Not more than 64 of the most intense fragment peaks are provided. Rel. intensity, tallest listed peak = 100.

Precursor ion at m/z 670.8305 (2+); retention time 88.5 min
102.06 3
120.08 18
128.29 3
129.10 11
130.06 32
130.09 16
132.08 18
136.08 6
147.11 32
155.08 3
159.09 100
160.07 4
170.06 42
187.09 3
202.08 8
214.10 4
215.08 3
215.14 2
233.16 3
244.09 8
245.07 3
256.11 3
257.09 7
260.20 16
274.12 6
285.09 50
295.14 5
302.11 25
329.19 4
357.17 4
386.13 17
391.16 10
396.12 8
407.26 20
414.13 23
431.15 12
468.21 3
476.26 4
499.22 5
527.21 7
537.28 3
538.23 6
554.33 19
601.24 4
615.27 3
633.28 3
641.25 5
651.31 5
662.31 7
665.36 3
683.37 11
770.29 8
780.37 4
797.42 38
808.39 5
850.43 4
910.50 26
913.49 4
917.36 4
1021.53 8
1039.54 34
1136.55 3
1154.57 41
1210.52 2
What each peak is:
- y1 +K, 147.11
- y2 +I, 260.20
- y3 +F, 407.26
- y4 +F, 554.33
- y5 +E, 683.37
- y6 +N, 797.42
- y7 +L, 910.50
- y8 +E, 1039.54
- y9 +D, 1154.57
- b2 +WD, 302.11
- b3 +E, 431.15
- y1-18, 129.10
- y1-17, 130.09
- y5-18, 665.36
- y8-18, 1021.53
- y9-18, 1136.55
- b5-17, 641.25
- b6-17, 770.29
- b7-17, 917.36
- a2, 274.12
- precursor-17^2, 662.31
- int NE, 244.09
- int DE, 245.07
- int FF, 295.14
- int ELN, 357.17
- int NEF, 391.16
- int NEFF, 538.23
- immonium E, 102.06
- immonium F, 120.08
- immonium W, 159.09
Proposed peptides:
1) WDELNEFFIK: 99%
Mods: none | Formula: C65H89N13O18 | Theoretical neutral mass: 1339.6449 Da | Error: +1.2 ppm | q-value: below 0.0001 | Source protein: Beta-glucuronidase C-terminal domain-containing protein (AXG93_154s2040, A0A176VIG2) | Position in protein: 139-148 | Residues the ladder does not order: none

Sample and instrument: Sample organism: Marchantia polymorpha. Sample conditions: run type: fraction series; material: thallus with rhizoids; pooled conditions: Tak-1, Tak-2, Mpfer-1, Mpmri-1; extract: strong cation exchange fractionation; fraction: SCX fraction 8. Protease for the digest: trypsin. How were the spectra acquired? On Q Exactive Plus, using HCD.